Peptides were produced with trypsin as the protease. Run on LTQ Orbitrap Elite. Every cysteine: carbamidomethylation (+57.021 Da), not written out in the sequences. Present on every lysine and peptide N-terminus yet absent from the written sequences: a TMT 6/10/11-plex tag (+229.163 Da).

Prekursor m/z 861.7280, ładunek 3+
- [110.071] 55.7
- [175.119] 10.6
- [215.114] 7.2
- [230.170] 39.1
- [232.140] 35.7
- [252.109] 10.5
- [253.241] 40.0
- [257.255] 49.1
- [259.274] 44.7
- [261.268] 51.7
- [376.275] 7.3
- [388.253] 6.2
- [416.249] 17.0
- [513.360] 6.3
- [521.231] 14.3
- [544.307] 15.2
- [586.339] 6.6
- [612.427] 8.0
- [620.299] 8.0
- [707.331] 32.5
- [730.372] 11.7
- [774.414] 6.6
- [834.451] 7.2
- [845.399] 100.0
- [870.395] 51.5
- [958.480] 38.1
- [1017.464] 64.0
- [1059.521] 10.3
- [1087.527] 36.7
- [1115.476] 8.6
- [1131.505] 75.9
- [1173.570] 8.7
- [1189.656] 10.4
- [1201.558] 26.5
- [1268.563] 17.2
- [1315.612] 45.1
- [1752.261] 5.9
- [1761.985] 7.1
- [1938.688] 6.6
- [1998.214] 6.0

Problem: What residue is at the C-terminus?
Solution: R, that is, arginine.

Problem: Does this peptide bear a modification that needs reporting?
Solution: No modification to report.

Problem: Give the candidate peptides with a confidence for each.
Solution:
- WQADDLENNHNFYSVSSDGR (prob. 99%)

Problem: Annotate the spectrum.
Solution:
175.12  y1
232.14  y2
521.23  y5
620.30  y6
707.33  y7
870.40  y8
1017.46  y9
1131.51  y10
1268.56  y11
416.25  b1
544.31  b2
730.37  b4
845.40  b5
958.48  b6
1087.53  b7
1201.56  b8
1315.61  b9
215.11  y2-NH3
388.25  a1
1173.57  a8
252.11  internal-NH
110.07  imm H
230.17  cleaved tag

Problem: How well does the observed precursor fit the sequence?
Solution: Using the theoretical m/z of 861.7281, one obtains an error of -0.1 ppm.

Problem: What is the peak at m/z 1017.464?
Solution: Ion y9 is the peak at m/z 1017.464: the last 9 residues (FYSVSSDGR), charge 1+.